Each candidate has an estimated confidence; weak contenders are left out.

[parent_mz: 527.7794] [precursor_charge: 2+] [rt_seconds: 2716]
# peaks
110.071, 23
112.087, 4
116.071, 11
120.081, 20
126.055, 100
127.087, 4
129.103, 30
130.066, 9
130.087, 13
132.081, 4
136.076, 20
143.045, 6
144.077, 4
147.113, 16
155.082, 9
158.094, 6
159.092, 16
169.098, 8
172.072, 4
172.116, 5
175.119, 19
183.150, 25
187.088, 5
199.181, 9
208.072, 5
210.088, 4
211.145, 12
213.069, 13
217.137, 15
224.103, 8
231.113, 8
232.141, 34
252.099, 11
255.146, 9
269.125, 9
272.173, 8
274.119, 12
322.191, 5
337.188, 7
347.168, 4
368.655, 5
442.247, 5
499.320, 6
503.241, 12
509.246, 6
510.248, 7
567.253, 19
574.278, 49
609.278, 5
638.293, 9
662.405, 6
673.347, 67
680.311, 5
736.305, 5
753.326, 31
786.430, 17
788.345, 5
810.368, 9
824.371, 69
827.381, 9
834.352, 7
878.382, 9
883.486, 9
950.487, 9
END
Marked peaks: 175.119 y_1 +R | 272.173 y_2 +P | 503.241 y_4 +C[+57.0215]A | 574.278 y_5 +A | 673.347 y_6 +V | 786.430 y_7 +I | 883.486 y_8 +P | 442.247 y_8++ | 172.072 b_2 +NG | 269.125 b_3 +P | 158.094 y_1-NH3 | 255.146 y_2-NH3 | 252.099 b_3-NH3 | 144.077 a_2 | 112.087 immonium R-NH3
Likeliest peptide: NGPIVAC[+57.0215]APR
Confidence in the match: 99%
Theoretical neutral mass: 1053.5389 Da
Mass error: +5.0 ppm
Explained intensity: 26%
Cleavages seen: 7 of 9
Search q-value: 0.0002
Residues the ladder does not order: N1-G2, C7-A8

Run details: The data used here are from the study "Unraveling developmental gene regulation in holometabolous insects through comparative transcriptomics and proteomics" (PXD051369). organism=Bombyx mori. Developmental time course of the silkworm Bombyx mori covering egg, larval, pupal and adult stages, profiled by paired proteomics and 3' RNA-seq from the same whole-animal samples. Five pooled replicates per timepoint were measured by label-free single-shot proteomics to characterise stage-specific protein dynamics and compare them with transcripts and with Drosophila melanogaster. Sample conditions: material: whole animal; time: pupa, day 3 post-pupation; stage: pupa. enzyme=trypsin. Spectra from Orbitrap Exploris 480, fragmentation method HCD.